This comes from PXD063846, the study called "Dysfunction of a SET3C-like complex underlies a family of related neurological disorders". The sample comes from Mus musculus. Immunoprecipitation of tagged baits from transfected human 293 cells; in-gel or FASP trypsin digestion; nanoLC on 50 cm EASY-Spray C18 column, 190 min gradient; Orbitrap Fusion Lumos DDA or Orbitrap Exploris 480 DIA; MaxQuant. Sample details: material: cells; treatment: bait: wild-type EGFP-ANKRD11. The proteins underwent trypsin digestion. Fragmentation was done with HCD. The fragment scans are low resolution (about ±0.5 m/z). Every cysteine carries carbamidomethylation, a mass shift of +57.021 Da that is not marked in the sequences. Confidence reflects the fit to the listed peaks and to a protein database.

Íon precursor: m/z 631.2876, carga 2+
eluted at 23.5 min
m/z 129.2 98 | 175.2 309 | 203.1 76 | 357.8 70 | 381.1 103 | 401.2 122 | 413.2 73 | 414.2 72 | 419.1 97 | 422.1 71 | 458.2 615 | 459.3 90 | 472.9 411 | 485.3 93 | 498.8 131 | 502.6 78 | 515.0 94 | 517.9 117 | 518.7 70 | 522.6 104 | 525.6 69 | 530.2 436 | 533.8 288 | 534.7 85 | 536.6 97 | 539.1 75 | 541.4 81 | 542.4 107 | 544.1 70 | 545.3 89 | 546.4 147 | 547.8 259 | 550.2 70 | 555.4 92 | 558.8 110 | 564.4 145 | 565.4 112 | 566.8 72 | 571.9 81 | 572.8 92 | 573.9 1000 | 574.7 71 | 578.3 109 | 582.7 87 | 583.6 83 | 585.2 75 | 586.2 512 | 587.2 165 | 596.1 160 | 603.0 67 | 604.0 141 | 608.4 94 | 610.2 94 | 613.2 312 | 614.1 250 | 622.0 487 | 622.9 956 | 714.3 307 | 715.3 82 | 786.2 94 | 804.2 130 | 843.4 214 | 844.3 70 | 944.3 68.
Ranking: {"DSDTEKQGPER": "99%"}
Molecular formula: C49H80N16O23 | Precursor error: +1.9 ppm | Explained intensity: 48% | Backbone bonds with an ion: 9 of 10 | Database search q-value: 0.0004 | Protein: Ankyrin repeat domain-containing protein 11 (Ankrd11, E9Q4F7) | Location: 72-82 | Species: Mus musculus | Observed mass: 1260.561 Da | Order not shown by the fragments: P9-E10
Peak identities:
- y1, 175.2
- b2, 203.1
- y6++, 357.8
- y3, 401.2
- y7-H2O++, 413.2
- b4, 419.1
- y4, 458.2
- y4 M+1, 459.3
- y8++, 472.9
- y9++, 530.2
- y10++, 573.9
- y5, 586.2
- y5 M+1, 587.2
- p-H2O++, 622.0
- y6, 714.3
- y6 M+1, 715.3
- b7-H2O, 786.2
- b7, 804.2
- y7, 843.4
- y8, 944.3